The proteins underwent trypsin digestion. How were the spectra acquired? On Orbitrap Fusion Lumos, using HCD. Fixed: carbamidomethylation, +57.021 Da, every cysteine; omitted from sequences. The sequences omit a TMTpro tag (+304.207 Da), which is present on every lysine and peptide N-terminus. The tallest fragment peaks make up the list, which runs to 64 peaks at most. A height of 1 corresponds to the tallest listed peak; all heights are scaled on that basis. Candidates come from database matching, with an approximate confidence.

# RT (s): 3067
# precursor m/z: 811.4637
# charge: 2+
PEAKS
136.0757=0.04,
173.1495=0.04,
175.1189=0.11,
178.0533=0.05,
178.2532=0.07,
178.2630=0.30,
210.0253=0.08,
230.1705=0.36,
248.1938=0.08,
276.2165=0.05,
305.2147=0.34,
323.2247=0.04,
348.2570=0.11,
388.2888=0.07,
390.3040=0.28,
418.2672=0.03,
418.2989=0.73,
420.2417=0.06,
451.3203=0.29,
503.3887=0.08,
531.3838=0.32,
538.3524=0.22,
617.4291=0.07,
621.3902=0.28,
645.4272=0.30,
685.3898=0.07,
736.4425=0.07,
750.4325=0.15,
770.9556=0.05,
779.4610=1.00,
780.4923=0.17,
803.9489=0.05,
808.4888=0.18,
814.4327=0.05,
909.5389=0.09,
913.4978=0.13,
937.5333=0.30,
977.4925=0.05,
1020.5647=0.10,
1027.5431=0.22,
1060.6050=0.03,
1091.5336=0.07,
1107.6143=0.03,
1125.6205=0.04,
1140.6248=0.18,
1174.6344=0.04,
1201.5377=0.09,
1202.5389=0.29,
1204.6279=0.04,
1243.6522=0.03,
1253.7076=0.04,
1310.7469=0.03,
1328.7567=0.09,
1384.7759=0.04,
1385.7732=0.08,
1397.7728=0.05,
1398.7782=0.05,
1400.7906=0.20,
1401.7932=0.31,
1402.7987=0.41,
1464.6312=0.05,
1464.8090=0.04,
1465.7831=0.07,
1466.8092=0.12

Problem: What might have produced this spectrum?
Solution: LINYEM[+15.9949]SK
Match probability: 0.99
Close rivals: -

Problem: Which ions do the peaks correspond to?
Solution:
- y1, 451.3203
- y2, 538.3524
- y3, 685.3898
- y4, 814.4327
- y5, 977.4925
- y6, 1091.5336
- y7, 1204.6279
- b1, 418.2989
- b2, 531.3838
- b3, 645.4272
- b4, 808.4888
- b5, 937.5333
- y3-64, 621.3902
- y4-64, 750.4325
- y5-64, 913.4978
- y6-64, 1027.5431
- y7-64, 1140.6248
- b6-64, 1020.5647
- a1, 390.3040
- a2, 503.3887
- a3, 617.4291
- a4, 780.4923
- a5, 909.5389
- prec-64^2+, 779.4610
- immonium Y, 136.0757
- intact tag, 305.2147

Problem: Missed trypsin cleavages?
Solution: It has none.

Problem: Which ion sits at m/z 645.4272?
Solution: At m/z 645.4272: b3, corresponding to the first 3 residues (LIN), charge 1+.

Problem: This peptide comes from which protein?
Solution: Mitochondrial pyruvate carrier 1 (Mpc1, P63030), residues 98 to 105.